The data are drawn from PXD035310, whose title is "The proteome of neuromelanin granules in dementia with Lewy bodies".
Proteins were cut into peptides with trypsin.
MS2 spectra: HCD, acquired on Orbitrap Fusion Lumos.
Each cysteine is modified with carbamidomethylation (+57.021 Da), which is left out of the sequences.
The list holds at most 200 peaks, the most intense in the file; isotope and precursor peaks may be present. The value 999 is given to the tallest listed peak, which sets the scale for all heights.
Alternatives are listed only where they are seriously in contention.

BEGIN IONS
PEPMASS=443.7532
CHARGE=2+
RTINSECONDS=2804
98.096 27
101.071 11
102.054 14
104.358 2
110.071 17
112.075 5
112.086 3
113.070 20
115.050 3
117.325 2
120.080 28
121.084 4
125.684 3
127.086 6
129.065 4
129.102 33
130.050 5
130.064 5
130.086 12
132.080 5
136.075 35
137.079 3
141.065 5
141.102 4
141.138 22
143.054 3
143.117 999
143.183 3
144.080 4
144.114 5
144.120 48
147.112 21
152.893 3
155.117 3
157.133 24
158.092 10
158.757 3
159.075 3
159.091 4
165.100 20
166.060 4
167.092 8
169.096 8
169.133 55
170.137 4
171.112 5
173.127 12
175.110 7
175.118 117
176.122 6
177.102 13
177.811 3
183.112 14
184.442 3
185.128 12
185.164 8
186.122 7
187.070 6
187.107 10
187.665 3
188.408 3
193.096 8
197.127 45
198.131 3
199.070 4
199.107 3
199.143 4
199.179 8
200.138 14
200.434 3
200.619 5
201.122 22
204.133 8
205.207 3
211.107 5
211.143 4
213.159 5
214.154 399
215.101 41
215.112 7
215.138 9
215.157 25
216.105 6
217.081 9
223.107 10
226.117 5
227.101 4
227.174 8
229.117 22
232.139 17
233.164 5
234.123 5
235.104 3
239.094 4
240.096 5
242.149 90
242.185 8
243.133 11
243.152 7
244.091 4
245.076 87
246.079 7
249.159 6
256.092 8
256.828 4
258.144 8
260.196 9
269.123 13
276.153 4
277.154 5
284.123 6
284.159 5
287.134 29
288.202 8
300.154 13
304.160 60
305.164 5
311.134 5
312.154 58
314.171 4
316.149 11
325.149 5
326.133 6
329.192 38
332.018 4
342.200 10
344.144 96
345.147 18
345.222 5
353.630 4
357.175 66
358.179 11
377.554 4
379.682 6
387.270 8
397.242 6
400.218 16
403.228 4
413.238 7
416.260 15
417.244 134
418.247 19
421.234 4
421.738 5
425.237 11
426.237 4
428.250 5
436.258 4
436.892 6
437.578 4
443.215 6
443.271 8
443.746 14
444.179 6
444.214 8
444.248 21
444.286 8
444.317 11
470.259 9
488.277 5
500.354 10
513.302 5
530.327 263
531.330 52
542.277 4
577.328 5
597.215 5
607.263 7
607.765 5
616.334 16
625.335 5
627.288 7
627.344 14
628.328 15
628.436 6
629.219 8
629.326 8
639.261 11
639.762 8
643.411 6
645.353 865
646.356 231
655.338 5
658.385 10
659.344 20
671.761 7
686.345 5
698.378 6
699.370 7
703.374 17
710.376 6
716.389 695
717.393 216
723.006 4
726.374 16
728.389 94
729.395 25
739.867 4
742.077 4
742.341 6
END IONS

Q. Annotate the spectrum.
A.
- 175.118: y_1
- 304.160: y_2
- 417.244: y_3
- 530.327: y_4
- 645.353: y_5
- 242.149: b_2
- 357.175: b_3
- 470.259: b_4
- 158.092: y_1-NH3
- 287.134: y_2-NH3
- 400.218: y_3-NH3
- 513.302: y_4-NH3
- 627.344: y_5-H2O
- 628.328: y_5-NH3
- 314.171: y_5-H2O^2+
- 214.154: a_2
- 199.179: internal-LI-CO
- 201.122: internal-DL-CO
- 215.138: internal-IE-CO
- 227.174: internal-LI
- 229.117: internal-DL
- 243.133: internal-IE
- 244.091: internal-QD
- 342.200: internal-DLI
- 101.071: Q immonium
- 102.054: E immonium
- 112.086: R-NH3 immonium
- 176.122: y_1 isotope
- 243.152: b_2 isotope
- 305.164: y_2 isotope
- 358.179: b_3 isotope
- 418.247: y_3 isotope
- 531.330: y_4 isotope
- 629.326: y_5-NH3 isotope
- 646.356: y_5 isotope

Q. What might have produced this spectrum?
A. IQDLIER [fairly confident]

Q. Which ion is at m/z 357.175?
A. mz=357.175; ion=b_3; description=the first 3 residues (IQD), charge 1+

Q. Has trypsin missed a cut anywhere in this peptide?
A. No.

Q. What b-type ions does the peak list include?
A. b2, b3 and b4.

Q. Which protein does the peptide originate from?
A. Isoform 2 of TNFAIP3-interacting protein 3 (TNIP3, Q96KP6-2), residues 33 to 39; number of other genes with the same peptide: 1.